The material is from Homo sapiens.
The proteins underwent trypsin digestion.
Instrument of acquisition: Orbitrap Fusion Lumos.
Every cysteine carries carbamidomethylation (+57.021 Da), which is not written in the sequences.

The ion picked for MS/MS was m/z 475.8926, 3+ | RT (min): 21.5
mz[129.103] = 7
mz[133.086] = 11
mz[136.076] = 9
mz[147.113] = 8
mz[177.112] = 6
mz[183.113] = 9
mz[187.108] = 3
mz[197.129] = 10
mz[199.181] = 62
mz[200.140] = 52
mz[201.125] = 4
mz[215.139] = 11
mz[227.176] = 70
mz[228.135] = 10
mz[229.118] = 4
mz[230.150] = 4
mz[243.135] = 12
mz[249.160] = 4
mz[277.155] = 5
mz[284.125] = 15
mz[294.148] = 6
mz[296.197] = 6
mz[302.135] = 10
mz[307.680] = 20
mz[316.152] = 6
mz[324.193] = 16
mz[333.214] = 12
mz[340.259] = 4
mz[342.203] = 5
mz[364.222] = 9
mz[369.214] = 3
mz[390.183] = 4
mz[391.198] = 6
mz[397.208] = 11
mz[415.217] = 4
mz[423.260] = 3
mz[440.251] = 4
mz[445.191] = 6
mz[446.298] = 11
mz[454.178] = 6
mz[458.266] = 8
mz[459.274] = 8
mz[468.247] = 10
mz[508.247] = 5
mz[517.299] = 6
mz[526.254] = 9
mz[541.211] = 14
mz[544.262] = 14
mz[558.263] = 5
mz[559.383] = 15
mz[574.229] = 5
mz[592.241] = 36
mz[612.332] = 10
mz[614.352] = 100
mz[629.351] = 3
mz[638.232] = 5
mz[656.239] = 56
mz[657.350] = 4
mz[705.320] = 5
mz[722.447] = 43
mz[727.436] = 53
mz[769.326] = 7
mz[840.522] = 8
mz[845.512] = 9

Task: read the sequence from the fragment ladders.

With m/z 475.8926 and charge 3+, the precursor has a neutral mass of 1424.656 Da.

y ions: C-terminus first, starting mass water plus a proton (19.018):
y1 147.113: +128.095 = K
y2 294.148: +147.035 = M(+15.99)
y3 454.178: +160.030 = C(+57.02)
y4 541.211: +87.033 = S
y5 656.239: +115.028 = D
y6 769.326: +113.087 = L/I
MH+ exceeds the last y ion by 656.34, corresponding to a stretch that the mass alone does not identify

The b series goes from the N-terminus, and its starting value is a proton (1.007):
b2 243.135: +242.128 = a gap consistent with E + L/I, or K + N
b3 342.203: +99.068 = V
b5 544.262: +202.059 = a gap consistent with A + M, or D + S
b6 657.350: +113.088 = L/I

Partial sequence: [242.128]V[202.059]LLDSCM(+15.99)K. Any L could be I.

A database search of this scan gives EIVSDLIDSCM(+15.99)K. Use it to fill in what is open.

EI weighs 242.127, for the gap of 242.128.
SD weighs 202.059, for the gap of 202.059.
The peptide's calculated mass is 1424.653 Da.

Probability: 99%
Ion assignments: 129.103 y1-18 | 147.113 y1 | 215.139 a2 | 230.150 y2-64 | 243.135 b2 | 294.148 y2 | 324.193 b3-18 | 342.203 b3 | 390.183 y3-64 | 454.178 y3 | 526.254 b5-18 | 541.211 y4 | 544.262 b5 | 592.241 y5-64 | 629.351 a6 | 638.232 y5-18 | 656.239 y5 | 657.350 b6 | 705.320 y6-64 | 769.326 y6